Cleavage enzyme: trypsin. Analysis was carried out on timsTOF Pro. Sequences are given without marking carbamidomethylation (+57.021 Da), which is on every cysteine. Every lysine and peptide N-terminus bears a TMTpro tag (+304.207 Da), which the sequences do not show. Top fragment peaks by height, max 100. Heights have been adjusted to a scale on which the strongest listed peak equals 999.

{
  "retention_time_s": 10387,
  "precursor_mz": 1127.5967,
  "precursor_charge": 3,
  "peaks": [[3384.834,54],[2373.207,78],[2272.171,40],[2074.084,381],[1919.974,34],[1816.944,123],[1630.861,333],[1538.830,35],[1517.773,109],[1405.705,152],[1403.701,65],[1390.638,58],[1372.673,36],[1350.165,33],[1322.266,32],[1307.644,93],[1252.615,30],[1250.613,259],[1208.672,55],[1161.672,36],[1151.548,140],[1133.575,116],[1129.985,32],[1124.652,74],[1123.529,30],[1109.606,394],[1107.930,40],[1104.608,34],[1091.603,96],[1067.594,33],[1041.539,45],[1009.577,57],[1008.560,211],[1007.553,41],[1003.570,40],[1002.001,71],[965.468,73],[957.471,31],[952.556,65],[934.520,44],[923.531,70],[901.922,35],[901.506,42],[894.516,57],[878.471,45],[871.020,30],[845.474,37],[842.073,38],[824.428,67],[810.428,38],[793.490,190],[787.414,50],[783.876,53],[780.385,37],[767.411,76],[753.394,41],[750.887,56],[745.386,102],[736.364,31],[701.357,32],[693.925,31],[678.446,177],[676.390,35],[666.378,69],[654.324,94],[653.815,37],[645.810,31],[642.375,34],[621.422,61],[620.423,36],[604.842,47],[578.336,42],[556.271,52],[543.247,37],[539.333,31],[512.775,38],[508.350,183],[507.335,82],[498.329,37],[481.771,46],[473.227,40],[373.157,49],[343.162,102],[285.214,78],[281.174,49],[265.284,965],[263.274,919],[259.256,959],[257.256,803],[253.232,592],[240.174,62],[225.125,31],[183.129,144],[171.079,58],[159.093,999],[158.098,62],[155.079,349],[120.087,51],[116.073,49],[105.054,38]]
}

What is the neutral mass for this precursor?
3379.768 Da = 3 × (m/z − 1.00728).

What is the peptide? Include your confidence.
CLGNESWVGPLLGEWAVVTGGTDGIGK
Estimated confidence: 99%
Competing matches: none found

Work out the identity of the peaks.
ion	m/z
W immonium	159.093
DGIG internal	343.162
y2	508.350
b2	578.336
y10 2+	604.842
y3	621.422
y4	678.446
y6	894.516
y7-NH3	934.520
b6	965.468
y8	1008.560
y9-H2O	1091.603
y9	1109.606
b7	1151.548
y10	1208.672
b8	1250.613
b9	1307.644
b11	1517.773
b12	1630.861
b14	1816.944
b18	2272.171
b19	2373.207

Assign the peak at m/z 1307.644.
Identity of m/z 1307.644: b9 - the first 9 residues (CLGNESWVG), charge 1+.